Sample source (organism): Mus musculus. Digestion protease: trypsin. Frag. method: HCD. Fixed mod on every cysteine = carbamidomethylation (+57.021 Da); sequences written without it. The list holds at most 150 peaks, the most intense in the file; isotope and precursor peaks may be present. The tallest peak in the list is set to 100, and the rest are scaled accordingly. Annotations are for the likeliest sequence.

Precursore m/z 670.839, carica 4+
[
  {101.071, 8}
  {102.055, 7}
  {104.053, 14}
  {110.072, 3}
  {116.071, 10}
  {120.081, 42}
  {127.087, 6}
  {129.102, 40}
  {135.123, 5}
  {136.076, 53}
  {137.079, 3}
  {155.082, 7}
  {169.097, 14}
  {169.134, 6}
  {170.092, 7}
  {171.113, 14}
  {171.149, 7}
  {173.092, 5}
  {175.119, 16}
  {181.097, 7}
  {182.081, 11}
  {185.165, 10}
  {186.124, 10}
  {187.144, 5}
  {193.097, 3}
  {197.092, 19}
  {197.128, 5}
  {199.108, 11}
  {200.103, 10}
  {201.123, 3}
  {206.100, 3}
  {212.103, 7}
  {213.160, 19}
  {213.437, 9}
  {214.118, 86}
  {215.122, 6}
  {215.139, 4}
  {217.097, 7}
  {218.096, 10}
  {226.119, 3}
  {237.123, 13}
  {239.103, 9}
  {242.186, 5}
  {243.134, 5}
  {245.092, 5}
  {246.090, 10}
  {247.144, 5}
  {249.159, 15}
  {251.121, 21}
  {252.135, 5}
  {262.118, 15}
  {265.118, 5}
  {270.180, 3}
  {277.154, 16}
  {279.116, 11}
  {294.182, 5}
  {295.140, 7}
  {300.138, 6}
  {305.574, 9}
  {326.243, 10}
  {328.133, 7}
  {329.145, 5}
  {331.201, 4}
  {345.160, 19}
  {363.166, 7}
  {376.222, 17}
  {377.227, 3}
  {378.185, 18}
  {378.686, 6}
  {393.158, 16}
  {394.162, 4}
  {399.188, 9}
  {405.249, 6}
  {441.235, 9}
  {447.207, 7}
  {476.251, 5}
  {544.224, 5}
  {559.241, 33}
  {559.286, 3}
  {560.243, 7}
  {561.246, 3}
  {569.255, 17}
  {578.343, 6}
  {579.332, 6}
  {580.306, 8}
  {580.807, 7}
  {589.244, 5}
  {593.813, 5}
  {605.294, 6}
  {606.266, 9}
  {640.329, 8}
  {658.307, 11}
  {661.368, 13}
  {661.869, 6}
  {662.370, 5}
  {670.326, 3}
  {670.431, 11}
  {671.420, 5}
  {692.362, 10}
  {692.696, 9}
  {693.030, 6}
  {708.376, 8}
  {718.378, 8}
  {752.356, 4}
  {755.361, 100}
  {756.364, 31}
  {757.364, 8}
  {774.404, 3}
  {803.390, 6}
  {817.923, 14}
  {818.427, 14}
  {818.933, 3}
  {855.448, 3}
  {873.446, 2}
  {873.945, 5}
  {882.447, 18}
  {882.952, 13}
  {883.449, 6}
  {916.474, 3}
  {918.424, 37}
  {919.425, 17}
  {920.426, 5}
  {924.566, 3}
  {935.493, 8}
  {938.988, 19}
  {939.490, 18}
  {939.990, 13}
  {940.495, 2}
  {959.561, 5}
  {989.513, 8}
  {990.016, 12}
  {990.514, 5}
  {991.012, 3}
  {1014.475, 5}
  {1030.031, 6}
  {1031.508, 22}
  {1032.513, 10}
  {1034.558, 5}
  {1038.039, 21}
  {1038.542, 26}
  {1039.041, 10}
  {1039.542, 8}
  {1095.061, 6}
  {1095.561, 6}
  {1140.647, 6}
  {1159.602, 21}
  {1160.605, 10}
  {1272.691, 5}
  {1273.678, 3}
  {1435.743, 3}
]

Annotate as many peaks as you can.
101.071 [imm Q], 102.055 [imm E], 104.053 [imm M], 110.072 [imm H], 120.081 [imm F], 136.076 [imm Y], 137.079 [imm Y 13C], 169.134 [internal PV-CO], 171.113 [internal PT-CO], 175.119 [y1], 181.097 [internal PT-H2O], 186.124 [a2], 187.144 [internal TL-CO], 197.092 [b2-NH3], 197.128 [internal PV], 199.108 [internal PT], 200.103 [internal AQ], 212.103 [internal NP], 214.118 [b2], 215.122 [b2 13C], 215.139 [internal TL], 218.096 [internal NM-CO], 242.186 [internal IK], 243.134 [internal LE], 246.090 [internal NM], 249.159 [internal YI-CO], 251.121 [internal MF-CO], 262.118 [internal FN], 277.154 [internal YI], 279.116 [internal MF], 328.133 [b3-NH3], 329.145 [internal EAQ], 345.160 [b3], 363.166 [internal AQY], 378.185 [y6^2+], 378.686 [y6^2+ 13C], 393.158 [internal NMF], 394.162 [internal NMF 13C], 405.249 [internal YIK], 441.235 [internal PTLE], 476.251 [internal AQYI], 559.241 [y4], 560.243 [y4 13C], 561.246 [y4 13C2], 580.306 [y9^2+], 580.807 [y9^2+ 13C], 589.244 [b5-NH3], 606.266 [b5], 640.329 [internal PTLEAQ], 658.307 [y5], 692.362 [y17^3+], 692.696 [y17^3+ 13C], 693.030 [y17^3+ 13C2], 718.378 [y11^2+], 755.361 [y6], 756.364 [y6 13C], 757.364 [y6 13C2], 817.923 [y13^2+], 818.427 [y13^2+ 13C], 818.933 [y13^2+ 13C2], 873.446 [b15-NH3^2+], 882.447 [y14^2+], 882.952 [y14^2+ 13C], 883.449 [y14^2+ 13C2], 918.424 [y7], 919.425 [y7 13C], 920.426 [y7 13C2], 938.988 [y15^2+], 939.490 [y15^2+ 13C], 939.990 [y15^2+ 13C2], 940.495 [y15^2+ 13C3], 989.513 [y16^2+], 990.016 [y16^2+ 13C], 990.514 [y16^2+ 13C2], 991.012 [y16^2+ 13C3], 1014.475 [y8-NH3], 1031.508 [y8], 1032.513 [y8 13C], 1038.039 [y17^2+], 1038.542 [y17^2+ 13C], 1039.041 [y17^2+ 13C2], 1039.542 [y17^2+ 13C3], 1095.061 [y18^2+], 1095.561 [y18^2+ 13C], 1159.602 [y9], 1160.605 [y9 13C], 1272.691 [y10], 1435.743 [y11]

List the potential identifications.
- VNMFNPTLEAQYIKLYPVSCHR | confident

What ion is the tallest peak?
m/z 755.361 represents y6, namely the last 6 residues (PVSCHR), charge 1+.

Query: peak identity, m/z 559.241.
Assignment for m/z 559.241: y4, i.e. the last 4 residues (SCHR), charge 1+.